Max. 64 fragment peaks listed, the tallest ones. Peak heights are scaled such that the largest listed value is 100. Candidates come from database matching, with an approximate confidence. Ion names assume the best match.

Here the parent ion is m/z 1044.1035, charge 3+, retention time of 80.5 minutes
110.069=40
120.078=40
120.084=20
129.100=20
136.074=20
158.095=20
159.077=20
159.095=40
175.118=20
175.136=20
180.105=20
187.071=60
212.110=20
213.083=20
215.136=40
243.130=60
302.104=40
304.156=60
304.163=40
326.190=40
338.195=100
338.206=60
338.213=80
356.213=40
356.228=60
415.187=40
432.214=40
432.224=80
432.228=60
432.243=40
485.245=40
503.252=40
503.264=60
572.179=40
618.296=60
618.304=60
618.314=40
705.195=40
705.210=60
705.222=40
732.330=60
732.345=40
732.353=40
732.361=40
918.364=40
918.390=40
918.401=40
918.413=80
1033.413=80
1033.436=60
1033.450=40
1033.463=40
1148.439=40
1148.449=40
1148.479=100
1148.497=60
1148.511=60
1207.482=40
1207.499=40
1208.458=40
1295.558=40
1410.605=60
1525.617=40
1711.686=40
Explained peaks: 175.12: y(1) | 304.16: y(2) | 432.22: y(3) | 618.30: y(4) | 732.35: y(5) | 918.40: y(7) | 1033.44: y(8) | 1148.45: y(9) | 1208.46: y(20)++ | 243.13: b(2) | 356.21: b(3) | 503.25: b(4) | 158.10: y(1)-NH3 | 415.19: y(3)-NH3 | 338.21: b(3)-H2O | 485.25: b(4)-H2O | 215.14: a(2) | 120.08: imm. F
Candidate: ELLM[Oxidation]PDDM[Oxidation]DDLVDADDFDDGENWQER (probable, 90%)
Chemical formula: C129H188N32O55S2 | Monoisotopic mass: 3129.2339 Da | Explained intensity: 27% | Bond coverage: 12 of 25 | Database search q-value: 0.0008 | Measured neutral mass: 3129.289 Da

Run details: Origin (species): Chlamydomonas reinhardtii. Digest: trypsin. The instrument was TripleTOF 5600.